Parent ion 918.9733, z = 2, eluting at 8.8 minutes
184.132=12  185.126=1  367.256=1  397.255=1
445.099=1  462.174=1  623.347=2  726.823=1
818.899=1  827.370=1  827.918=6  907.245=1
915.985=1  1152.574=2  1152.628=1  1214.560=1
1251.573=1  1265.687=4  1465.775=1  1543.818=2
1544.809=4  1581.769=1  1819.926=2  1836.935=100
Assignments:
y3	397.255
y5	623.347
y10	1152.574
y11	1265.687
y13	1465.775
b12	1214.560
b8-18	827.370
precursor	1836.935
Ranked matches:
  NEGATVLC(cam)GGVRPEHLK - 90%
Modifications: carbamidomethylation on C8
Molecular formula: C77H129N25O25S
Calculated monoisotopic mass: 1835.9312 Da
Share of listed intensity explained: 74%
Bond coverage: 5 of 16
Protein match: Aminoaldehyde dehydrogenase ALDH10A9, peroxisomal (ALDH10A9, Q9STS1)
Species: Arabidopsis thaliana

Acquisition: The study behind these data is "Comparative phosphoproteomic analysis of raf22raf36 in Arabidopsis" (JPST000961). The sample originates from Arabidopsis thaliana. Protease: trypsin. MS/MS acquired on TripleTOF 5600.